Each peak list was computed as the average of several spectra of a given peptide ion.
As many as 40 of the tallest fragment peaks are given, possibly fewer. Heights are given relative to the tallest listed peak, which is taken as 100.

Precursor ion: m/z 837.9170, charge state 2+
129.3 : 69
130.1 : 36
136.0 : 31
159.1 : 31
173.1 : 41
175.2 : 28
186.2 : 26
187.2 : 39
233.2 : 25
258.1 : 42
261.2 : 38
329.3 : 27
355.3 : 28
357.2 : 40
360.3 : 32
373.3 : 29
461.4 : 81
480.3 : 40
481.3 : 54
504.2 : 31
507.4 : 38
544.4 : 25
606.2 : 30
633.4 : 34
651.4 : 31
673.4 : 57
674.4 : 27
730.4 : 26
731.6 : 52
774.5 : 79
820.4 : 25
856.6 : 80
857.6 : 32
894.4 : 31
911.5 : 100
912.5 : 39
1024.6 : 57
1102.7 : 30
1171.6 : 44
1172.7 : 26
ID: TAMSLFLHTPDATNR [almost certain]
Mods: none | Calculated mass: 1673.8195 Da | Matched intensity: 43% | Order not fixed by the main ion series: T1-A2, M3-L5, P10-D11, A12-N14
Fragment matches:
129.3 : 69 [?]
130.1 : 36 [?]
136.0 : 31 [?]
159.1 : 31 [?]
173.1 : 41 [b2]
175.2 : 28 [y1]
186.2 : 26 [?]
187.2 : 39 [?]
233.2 : 25 [?]
258.1 : 42 [?]
261.2 : 38 [?]
329.3 : 27 [?]
355.3 : 28 [?]
357.2 : 40 [?]
360.3 : 32 [?]
373.3 : 29 [b4-18 or y3-17]
461.4 : 81 [y4]
480.3 : 40 [?]
481.3 : 54 [?]
504.2 : 31 [b5]
507.4 : 38 [?]
544.4 : 25 [?]
606.2 : 30 [?]
633.4 : 34 [b6-18]
651.4 : 31 [b6]
673.4 : 57 [y6]
674.4 : 27 [y6 isotope]
730.4 : 26 [?]
731.6 : 52 [?]
774.5 : 79 [y7]
820.4 : 25 [?]
856.6 : 80 [?]
857.6 : 32 [?]
894.4 : 31 [?]
911.5 : 100 [y8]
912.5 : 39 [y8 isotope]
1024.6 : 57 [y9]
1102.7 : 30 [?]
1171.6 : 44 [y10]
1172.7 : 26 [y10 isotope]

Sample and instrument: Biological source: Zea mays. Tandem mass spectra were obtained by HCD. MS2 resolution: low (0.5 m/z tolerance).